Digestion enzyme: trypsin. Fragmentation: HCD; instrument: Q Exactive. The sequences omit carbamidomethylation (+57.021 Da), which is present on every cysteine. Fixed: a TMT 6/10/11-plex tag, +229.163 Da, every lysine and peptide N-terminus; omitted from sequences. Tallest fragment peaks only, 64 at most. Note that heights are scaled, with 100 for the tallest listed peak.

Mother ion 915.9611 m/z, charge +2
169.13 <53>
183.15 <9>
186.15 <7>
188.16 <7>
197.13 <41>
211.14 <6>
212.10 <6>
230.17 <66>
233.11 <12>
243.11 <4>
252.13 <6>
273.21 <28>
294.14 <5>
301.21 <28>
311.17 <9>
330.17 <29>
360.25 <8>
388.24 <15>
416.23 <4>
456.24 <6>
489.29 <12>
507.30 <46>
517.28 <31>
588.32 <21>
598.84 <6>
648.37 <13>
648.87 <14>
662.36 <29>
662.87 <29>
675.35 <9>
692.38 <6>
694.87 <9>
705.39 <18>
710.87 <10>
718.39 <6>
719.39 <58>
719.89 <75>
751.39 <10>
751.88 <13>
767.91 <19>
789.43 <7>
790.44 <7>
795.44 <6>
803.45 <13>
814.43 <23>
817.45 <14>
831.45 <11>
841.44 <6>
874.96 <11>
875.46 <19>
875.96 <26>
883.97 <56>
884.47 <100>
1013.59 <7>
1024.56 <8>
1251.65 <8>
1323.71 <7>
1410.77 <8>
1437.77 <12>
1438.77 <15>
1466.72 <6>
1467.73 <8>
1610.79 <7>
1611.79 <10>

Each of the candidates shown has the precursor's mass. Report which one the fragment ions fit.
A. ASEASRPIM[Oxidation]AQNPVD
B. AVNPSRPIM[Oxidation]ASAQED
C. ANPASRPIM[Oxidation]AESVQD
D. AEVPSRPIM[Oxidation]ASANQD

Best fit: A
Matches (b and y ions) = 9 for A, 1 for B, 2 for C and 1 for D.

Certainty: probable
Fragment assignments: tag ion = 230.17; y2 = 233.11; a1 = 273.21; b1 = 301.21; internal-NPV = 311.17; y3 = 330.17; a2 = 360.25; b2 = 388.24; b7-NH3 2+ = 456.24; a3 = 489.29; b3 = 517.28; b4 = 588.32; b5 = 675.35; b12 2+ = 751.39; b12 2+ isotope = 751.88; b6-NH3 = 814.43; b6 = 831.45; precursor-CH4SO 2+ = 883.97; precursor-CH4SO 2+ isotope = 884.47; b8-NH3 = 1024.56; b12-CH4SO = 1437.77; b12-CH4SO isotope = 1438.77; y14-CH4SO = 1466.72; y14-CH4SO isotope = 1467.73